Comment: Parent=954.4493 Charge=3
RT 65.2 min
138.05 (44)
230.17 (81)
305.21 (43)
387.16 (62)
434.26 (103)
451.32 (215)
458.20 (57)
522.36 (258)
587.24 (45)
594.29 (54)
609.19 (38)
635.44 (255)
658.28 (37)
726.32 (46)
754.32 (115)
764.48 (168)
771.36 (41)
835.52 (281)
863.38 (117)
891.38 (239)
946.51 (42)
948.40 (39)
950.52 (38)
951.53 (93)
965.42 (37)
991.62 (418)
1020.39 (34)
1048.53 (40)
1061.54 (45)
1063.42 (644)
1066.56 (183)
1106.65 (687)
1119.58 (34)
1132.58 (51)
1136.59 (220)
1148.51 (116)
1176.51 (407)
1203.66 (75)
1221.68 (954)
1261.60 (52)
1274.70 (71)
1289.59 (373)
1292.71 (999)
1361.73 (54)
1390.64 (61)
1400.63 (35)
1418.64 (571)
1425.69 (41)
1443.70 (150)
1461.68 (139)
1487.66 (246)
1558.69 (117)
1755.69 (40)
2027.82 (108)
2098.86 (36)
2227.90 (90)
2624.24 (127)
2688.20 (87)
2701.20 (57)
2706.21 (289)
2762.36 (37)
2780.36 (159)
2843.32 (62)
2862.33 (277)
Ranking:
1) (tmtpro)-EC(cam)C(cam)HGDLLEC(triox)ADDRAELAK(tmtpro), probability 0.90
Formula: C103[13C]14H191N29[15N]4O43S3
Theoretical neutral mass: 2860.3287 Da
Mass error: -0.9 ppm
Explained intensity: 72%
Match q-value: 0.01
Protein: Albumin (Alb, P02770)
Residues: 268-286
Species: Rattus norvegicus
Precursor neutral mass: 2860.326 Da
Fragment annotation: 451.32 (y1+); 522.36 (y2+); 635.44 (y3+); 764.48 (y4+); 835.52 (y5+); 991.62 (y6+); 1106.65 (y7+); 1221.68 (y8+); 1292.71 (y9+); 1443.70 (y10+); 434.26 (b1+); 594.29 (b2+); 754.32 (b3+); 891.38 (b4+); 948.40 (b5+); 1063.42 (b6+); 1176.51 (b7+); 1289.59 (b8+); 1418.64 (b9+); 1755.69 (b12+); 1203.66 (y8-H2O+); 1274.70 (y9-H2O+); 1425.69 (y10-H2O+); 1400.63 (b9-H2O+); 726.32 (a3+); 863.38 (a4+); 1148.51 (a7+); 1261.60 (a8+); 1390.64 (a9+); 387.16 (internal DDR); 458.20 (internal ADDR); 305.21 (intact tag)

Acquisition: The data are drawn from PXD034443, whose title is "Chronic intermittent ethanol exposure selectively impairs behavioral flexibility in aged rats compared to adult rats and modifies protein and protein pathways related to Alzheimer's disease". Sample species: Rattus norvegicus. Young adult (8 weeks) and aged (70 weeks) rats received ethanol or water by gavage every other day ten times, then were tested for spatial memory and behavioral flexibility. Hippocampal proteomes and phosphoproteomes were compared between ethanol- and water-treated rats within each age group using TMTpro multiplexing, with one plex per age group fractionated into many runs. The sample: material: hippocampus; time: young adult (8 weeks old at start); tmt mix: ethanol gavage and water gavage rats; fraction: 7. Digestion: trypsin. The instrument used was Q Exactive HF.